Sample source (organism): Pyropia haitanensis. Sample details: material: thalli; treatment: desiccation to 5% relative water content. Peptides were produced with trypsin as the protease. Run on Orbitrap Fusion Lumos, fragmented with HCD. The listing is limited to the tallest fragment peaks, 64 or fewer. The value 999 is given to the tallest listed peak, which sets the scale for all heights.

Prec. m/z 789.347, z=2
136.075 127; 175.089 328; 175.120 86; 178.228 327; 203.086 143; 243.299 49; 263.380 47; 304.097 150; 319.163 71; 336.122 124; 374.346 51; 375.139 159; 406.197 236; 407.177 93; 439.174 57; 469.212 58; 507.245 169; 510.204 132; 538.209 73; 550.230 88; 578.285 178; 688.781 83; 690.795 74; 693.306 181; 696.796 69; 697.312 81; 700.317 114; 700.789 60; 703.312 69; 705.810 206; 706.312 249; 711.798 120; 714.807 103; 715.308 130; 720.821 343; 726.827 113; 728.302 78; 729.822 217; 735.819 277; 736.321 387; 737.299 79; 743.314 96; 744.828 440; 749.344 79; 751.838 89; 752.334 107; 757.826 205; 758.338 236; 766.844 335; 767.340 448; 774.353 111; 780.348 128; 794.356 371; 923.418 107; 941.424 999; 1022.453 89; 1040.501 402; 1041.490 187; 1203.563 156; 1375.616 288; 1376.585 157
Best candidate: AMGDYVFTDATSGDK, 99%
PTMs: none
Formula: C67H100N16O26S
Explained intensity: 46%
From protein: Uncharacterized protein (I4F81_012801, A0ACC3CK76)
Observed mass: 1576.679 Da
Peptide ends: one end was not made by the enzyme
Peaks accounted for: y3 (319.163) | y4 (406.197) | y5 (507.245) | y6 (578.285) | y7 (693.306) | y8 (794.356) | y9 (941.424) | y10 (1040.501) | y11 (1203.563) | y13 (1375.616) | b2 (203.086) | b4 (375.139) | b5 (538.209) | y9-H2O (923.418) | y14-H2O^2+ (744.828) | a2 (175.089) | a5 (510.204) | precursor-H2O^2+ (780.348) | int(MGD) (304.097) | int(GDY) (336.122) | imm. Y (136.075)